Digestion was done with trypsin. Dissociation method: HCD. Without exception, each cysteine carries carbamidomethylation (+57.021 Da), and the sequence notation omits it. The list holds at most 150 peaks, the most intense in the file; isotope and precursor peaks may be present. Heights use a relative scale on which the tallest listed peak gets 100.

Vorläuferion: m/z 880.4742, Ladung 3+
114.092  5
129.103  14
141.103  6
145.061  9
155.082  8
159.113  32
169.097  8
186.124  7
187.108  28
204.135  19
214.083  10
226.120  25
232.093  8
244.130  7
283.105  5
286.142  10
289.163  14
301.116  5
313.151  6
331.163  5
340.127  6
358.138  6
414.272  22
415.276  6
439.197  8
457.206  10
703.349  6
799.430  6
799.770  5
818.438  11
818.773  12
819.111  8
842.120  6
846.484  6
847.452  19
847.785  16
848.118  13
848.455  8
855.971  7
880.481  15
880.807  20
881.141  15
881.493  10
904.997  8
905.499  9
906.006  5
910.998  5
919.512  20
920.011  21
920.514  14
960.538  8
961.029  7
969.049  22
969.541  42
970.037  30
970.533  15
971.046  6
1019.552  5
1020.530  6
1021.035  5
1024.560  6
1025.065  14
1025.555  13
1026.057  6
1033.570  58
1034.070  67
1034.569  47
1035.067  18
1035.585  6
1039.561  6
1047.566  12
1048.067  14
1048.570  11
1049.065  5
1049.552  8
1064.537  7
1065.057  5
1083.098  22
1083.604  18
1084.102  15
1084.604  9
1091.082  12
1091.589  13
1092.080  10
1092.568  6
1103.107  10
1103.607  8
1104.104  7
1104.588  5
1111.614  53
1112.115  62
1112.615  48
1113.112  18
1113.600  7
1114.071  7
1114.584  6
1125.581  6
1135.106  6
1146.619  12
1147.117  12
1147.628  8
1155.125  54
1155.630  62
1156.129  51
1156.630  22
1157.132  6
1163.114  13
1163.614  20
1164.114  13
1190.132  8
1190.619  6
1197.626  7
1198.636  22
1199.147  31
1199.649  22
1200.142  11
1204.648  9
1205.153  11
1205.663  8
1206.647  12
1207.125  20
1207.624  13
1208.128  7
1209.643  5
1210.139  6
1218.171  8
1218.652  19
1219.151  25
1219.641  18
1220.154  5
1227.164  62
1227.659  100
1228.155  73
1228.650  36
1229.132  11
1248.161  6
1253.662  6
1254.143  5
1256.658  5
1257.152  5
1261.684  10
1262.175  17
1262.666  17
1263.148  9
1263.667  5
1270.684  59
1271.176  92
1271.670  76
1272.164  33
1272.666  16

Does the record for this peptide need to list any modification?
No, none to report.

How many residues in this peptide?
The peptide is 24 residues long.

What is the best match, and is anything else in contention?
1. VSGSSGVEVFMVYNRTRVKEPIGK: 0.99

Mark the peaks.
129.10 (y1-H2O), 145.06 (int(SG)), 159.11 (y3++), 169.10 (b2-H2O), 186.12 (y2-H2O), 187.11 (b2), 204.14 (y2), 214.08 (int(SGS-H2O)), 226.12 (b3-H2O), 232.09 (int(SGS)), 244.13 (b3), 286.14 (int(GVE)), 313.15 (b4-H2O), 331.16 (b4), 414.27 (y4), 415.28 (y4 13C), 457.21 (b6-H2O), 799.43 (y21+++), 799.77 (y21+++ 13C), 818.44 (y22+++), 818.77 (y22+++ 13C), 819.11 (y22+++ 13C2), 847.45 (y23+++), 847.79 (y23+++ 13C), 848.12 (y23+++ 13C2), 848.46 (y23+++ 13C3), 911.00 (y15-NH3++), 919.51 (y15++), 920.01 (y15++ 13C), 920.51 (y15++ 13C2), 960.54 (y16-NH3++), 969.05 (y16++), 1024.56 (y17-H2O++), 1025.07 (y17-NH3++), 1033.57 (y17++), 1034.07 (y17++ 13C), 1034.57 (y17++ 13C2), 1035.07 (y17++ 13C3), 1083.10 (y18++), 1083.60 (y18++ 13C), 1084.10 (y18++ 13C2), 1084.60 (y18++ 13C3), 1103.11 (y19-NH3++), 1103.61 (y19-NH3++ 13C), 1104.10 (y19-NH3++ 13C2), 1111.61 (y19++), 1112.12 (y19++ 13C), 1112.62 (y19++ 13C2), 1113.11 (y19++ 13C3), 1146.62 (y20-NH3++), 1147.12 (y20-NH3++ 13C), 1147.63 (y20-NH3++ 13C2), 1155.13 (y20++), 1155.63 (y20++ 13C), 1156.13 (y20++ 13C2), 1156.63 (y20++ 13C3), 1190.13 (y21-NH3++), 1198.64 (y21++), 1199.15 (y21++ 13C), 1199.65 (y21++ 13C2), 1200.14 (y21++ 13C3), 1209.64 (b22-H2O++), 1210.14 (b22-H2O++ 13C), 1218.65 (b22++), 1219.15 (b22++ 13C), 1227.16 (y22++), 1227.66 (y22++ 13C), 1228.16 (y22++ 13C2), 1228.65 (y22++ 13C3), 1270.68 (y23++), 1271.18 (y23++ 13C), 1271.67 (y23++ 13C2), 1272.16 (y23++ 13C3)